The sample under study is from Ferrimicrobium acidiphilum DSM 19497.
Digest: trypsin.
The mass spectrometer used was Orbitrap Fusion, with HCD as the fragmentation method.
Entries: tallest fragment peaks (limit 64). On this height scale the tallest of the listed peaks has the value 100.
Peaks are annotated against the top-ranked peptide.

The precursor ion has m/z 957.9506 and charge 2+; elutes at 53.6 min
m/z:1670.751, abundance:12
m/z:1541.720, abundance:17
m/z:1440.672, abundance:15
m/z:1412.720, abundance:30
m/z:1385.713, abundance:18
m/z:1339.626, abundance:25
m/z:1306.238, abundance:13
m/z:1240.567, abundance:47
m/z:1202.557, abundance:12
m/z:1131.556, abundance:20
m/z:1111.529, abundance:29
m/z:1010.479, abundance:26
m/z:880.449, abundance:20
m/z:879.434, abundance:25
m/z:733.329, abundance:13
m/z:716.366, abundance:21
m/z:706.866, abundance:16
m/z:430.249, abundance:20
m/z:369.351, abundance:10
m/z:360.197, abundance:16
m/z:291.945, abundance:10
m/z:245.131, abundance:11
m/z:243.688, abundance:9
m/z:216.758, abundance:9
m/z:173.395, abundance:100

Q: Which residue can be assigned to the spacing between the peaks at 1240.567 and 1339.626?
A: Gap 99.059: valine (V), residue mass 99.068.

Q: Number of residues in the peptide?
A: Length: 17 residues.

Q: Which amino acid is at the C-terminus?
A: Residue: arginine (R).

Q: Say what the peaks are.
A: y(3) +ANR at 360.197; y(7) at 716.366; y(8) +Y at 879.434; y(9) +M at 1010.479; y(11) +ET at 1240.567; y(12) +V at 1339.626; y(14) +TT at 1541.720; y(15) +E at 1670.751; b(2) +MI at 245.131; b(13) at 1440.672

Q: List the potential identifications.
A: MIETTVETMYAAVDANR, almost certain, 99%

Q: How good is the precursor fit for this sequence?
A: Against the calculated m/z of 957.9504, the error is +0.2 ppm.